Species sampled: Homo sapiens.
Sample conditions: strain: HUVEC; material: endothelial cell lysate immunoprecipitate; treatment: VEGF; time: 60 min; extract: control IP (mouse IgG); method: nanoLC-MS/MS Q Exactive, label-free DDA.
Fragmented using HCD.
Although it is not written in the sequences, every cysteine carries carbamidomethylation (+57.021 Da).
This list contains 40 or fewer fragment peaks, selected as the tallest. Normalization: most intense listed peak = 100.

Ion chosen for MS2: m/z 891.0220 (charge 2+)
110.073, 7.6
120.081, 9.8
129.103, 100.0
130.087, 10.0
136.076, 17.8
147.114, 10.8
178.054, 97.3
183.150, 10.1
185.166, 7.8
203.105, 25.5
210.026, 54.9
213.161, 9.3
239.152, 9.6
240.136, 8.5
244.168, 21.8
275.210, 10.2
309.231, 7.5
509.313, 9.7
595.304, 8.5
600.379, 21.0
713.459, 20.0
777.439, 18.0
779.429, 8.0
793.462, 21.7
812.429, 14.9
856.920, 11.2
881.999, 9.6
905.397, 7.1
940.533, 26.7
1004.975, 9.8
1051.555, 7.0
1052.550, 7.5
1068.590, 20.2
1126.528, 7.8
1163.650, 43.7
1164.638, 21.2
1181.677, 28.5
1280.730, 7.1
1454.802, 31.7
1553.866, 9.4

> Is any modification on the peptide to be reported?
None.

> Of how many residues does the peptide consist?
The peptide is 16 residues long.

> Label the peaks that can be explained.
| m/z | ion |
|---|---|
| 147.11 | y1 |
| 275.21 | y2 |
| 509.31 | y4 |
| 793.46 | y7 |
| 940.53 | y8 |
| 1068.59 | y9 |
| 1181.68 | y10 |
| 1280.73 | y11 |
| 1454.80 | y13 |
| 1553.87 | y14 |
| 777.44 | y14²⁺ |
| 600.38 | b6 |
| 713.46 | b7 |
| 129.10 | y1-H2O |
| 130.09 | y1-NH3 |
| 1051.56 | y9-NH3 |
| 1163.65 | y10-H2O |
| 1164.64 | y10-NH3 |
| 309.23 | b3-H2O |
| 185.17 | internal VL-CO |
| 213.16 | internal VL |
| 120.08 | F immonium |
| 1052.55 | y9-NH3+i |

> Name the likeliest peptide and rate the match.
KVVSSVLQFGNISFKK (very strong, 99%)